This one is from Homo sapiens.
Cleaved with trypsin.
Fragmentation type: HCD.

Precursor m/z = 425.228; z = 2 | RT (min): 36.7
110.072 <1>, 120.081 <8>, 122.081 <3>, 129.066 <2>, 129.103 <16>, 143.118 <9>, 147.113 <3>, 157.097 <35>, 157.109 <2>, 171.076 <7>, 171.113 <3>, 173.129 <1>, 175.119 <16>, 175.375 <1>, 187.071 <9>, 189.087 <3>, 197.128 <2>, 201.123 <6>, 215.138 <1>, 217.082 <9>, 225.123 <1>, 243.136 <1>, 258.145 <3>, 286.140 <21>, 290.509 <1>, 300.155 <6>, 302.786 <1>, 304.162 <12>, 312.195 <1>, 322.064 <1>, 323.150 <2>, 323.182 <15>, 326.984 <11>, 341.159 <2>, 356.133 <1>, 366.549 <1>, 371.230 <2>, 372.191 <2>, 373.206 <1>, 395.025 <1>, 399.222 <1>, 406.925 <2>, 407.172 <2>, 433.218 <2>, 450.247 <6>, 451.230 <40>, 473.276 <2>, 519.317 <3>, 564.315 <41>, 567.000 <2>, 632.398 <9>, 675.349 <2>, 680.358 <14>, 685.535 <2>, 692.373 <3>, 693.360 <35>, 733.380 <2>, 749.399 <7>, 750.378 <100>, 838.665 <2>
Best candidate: VGELFQ[+0.9840]R - 0.99
Explained intensity: 71%
Protein match: Alpha-internexin (INA, Q16352)
Position in protein: 139-145
Residues whose order the peaks leave open: none
Ion assignments: y6 750.378, y4 564.315, y3 451.230, b2 157.097, y5 693.360, b3 286.140, y1 175.119, a2 129.103, y2 304.162, int. GE 187.071, imm(F) 120.081, int. GEL 300.155, a3 258.145, y1-H2O 157.109, a4 371.230, y5-H2O 675.349, y3-H2O 433.218, b4 399.222, int. EL-H2O 225.123, int. EL-CO 215.138, int. EL 243.136